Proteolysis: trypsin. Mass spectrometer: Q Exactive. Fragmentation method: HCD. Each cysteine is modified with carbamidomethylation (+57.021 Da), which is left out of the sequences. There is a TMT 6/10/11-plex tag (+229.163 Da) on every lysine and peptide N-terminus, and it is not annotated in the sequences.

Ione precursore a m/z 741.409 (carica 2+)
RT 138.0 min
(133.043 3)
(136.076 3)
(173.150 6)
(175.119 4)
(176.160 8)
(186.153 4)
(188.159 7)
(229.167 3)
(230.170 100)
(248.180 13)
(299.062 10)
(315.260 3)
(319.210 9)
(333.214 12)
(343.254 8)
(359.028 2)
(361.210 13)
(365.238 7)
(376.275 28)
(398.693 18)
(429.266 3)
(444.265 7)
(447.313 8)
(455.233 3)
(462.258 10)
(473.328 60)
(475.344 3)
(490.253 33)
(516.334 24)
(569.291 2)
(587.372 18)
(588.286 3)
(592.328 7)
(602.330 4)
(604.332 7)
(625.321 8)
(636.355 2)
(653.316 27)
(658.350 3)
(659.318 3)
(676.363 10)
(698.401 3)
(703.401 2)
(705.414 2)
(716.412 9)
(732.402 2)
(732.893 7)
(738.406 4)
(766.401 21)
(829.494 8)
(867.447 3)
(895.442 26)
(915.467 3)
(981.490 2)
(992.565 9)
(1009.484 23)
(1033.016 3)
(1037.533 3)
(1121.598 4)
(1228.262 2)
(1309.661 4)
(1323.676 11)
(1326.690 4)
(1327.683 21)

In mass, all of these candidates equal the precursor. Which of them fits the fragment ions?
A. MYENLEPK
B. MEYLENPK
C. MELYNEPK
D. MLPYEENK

MEYLENPK, labeled B. Match counts for b and y ions: 7 for A, 13 for B, 9 for C and 3 for D.

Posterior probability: 99%
Matched peaks:
- y1, 376.275
- y2, 473.328
- y3, 587.372
- y4, 716.412
- y5, 829.494
- y6, 992.565
- y7, 1121.598
- b1, 361.210
- b2, 490.253
- b3, 653.316
- b4, 766.401
- b5, 895.442
- b6, 1009.484
- y4-H2O, 698.401
- a1, 333.214
- a2, 462.258
- a3, 625.321
- a4, 738.406
- a5, 867.447
- a6, 981.490
- precursor-H2O^2, 732.402
- precursor-NH3^2, 732.893
- imm. Y, 136.076
- cleaved tag, 230.170